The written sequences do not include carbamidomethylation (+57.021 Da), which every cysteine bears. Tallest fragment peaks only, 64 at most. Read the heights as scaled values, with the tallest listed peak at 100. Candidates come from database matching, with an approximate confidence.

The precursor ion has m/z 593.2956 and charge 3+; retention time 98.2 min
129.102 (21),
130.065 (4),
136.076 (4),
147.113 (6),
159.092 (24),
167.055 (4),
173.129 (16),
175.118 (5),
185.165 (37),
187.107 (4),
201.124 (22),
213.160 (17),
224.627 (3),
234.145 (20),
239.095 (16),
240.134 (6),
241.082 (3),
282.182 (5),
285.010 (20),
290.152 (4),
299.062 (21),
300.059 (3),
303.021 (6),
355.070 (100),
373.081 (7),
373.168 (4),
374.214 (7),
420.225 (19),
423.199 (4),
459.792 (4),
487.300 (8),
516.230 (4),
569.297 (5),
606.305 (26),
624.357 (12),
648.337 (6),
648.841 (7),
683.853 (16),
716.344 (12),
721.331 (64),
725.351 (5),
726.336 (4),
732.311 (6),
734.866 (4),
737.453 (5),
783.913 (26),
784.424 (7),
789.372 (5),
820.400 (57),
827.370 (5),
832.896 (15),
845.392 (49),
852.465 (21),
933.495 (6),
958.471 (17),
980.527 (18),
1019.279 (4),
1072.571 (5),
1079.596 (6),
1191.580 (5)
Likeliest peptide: LSEKEEEIVDWWSK
How sure: 99%
Competing matches: none
Mods: none | Monoisotopic mass: 1776.8570 Da | Cleavages seen: 11 of 13 | Species: Mus musculus | Stretches of unproven order: E3-E5
Peak labels: 721.331: y5 | 820.400: y6 | 845.392: b7 | 606.305: y4 | 159.092: immonium W | 201.124: b2 | 129.102: y1-H2O | 234.145: y2 | 420.225: y3 | 958.471: b8 | 173.129: a2 | 832.896: y13^2+ | 716.344: b6 | 147.113: y1 | 1191.580: y9 | 569.297: b5-H2O | 789.372: y12^2+ | 423.199: b7^2+ | 373.168: int. WW | 516.230: int. EKEE
Likely also present: LVSLASEVQDLHLAQR, charge 3, m/z 593.67; its peaks: 175.118: y1 | 213.160: b2 | 374.214: y3 | 487.300: y4 | 624.357: y5 | 852.465: y7 | 980.527: y8 | 1079.596: y9

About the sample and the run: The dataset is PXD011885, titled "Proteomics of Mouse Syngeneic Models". The biological material was derived from Mus musculus. Conditions of this sample: strain: MC38; tumor type: colorectal cancer; extract: membrane-enriched fraction. Enzymatic digestion was performed using trypsin. Spectra were acquired by HCD fragmentation; the instrument was Q Exactive.